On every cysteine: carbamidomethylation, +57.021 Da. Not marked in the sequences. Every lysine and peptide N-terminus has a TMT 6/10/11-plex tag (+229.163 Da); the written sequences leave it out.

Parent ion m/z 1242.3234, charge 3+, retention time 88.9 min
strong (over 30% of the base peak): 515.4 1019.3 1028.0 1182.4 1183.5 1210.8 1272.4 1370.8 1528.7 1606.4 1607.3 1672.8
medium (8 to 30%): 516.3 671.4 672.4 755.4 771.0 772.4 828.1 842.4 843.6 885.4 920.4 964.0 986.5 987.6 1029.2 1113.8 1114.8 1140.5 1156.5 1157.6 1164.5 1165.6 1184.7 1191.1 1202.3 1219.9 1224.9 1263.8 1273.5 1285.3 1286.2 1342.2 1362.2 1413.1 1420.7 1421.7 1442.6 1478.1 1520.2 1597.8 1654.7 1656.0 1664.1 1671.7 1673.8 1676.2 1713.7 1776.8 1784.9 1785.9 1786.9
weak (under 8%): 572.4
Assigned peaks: [(755.4, "y4"), (842.4, "y5 +S"), (1182.4, "y9"), (1028.0, "y15^2+"), (1113.8, "y17^2+ +GD"), (1285.3, "y20^2+ +NQT"), (1420.7, "y23^2+ +TGI"), (515.4, "b3 +AVD"), (572.4, "b4 +G"), (671.4, "b5 +V"), (772.4, "b6 +T"), (885.4, "b7 +L"), (986.5, "b8 +T"), (1156.5, "b10 +GI"), (1671.7, "b15"), (1272.4, "b21^2+"), (1442.6, "b25^2+"), (1520.2, "b27-18^2+"), (1164.5, "y9-18 or y18^2+"), (516.3, "b3 isotope"), (672.4, "b5 isotope"), (843.6, "y5 isotope"), (1157.6, "b10 isotope")]
First choice: AVDGVTLTGINQTGDQSGQNKPGSVSSYEK
Confidence in the match: almost certain
Modifications: only the fixed ones; Elemental formula: C150[13C]12H265N40[15N]3O56; Calculated monoisotopic mass: 3723.9524 Da; Precursor mass error: -1.1 ppm; Matched intensity: 36%; Bonds covered: 12 of 29; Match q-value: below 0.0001; Measured neutral mass: 3723.948 Da

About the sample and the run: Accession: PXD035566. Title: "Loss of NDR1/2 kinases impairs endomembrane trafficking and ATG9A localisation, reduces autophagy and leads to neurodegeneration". The material is from Mus musculus. Experimental condition: strain: C57BL/6J background; material: hippocampus; time: postnatal day 20; extract: total proteome (phospho-enrichment flow-through), high-pH reversed-phase fraction; tmt mix: 5 control and 5 Ndr1/2 double knockout hippocampi; fraction: high-pH fraction 4. The enzyme used for digestion was trypsin. Instrument and fragmentation method: Orbitrap Eclipse, CID. Expect fragment mass errors of up to 0.5 m/z.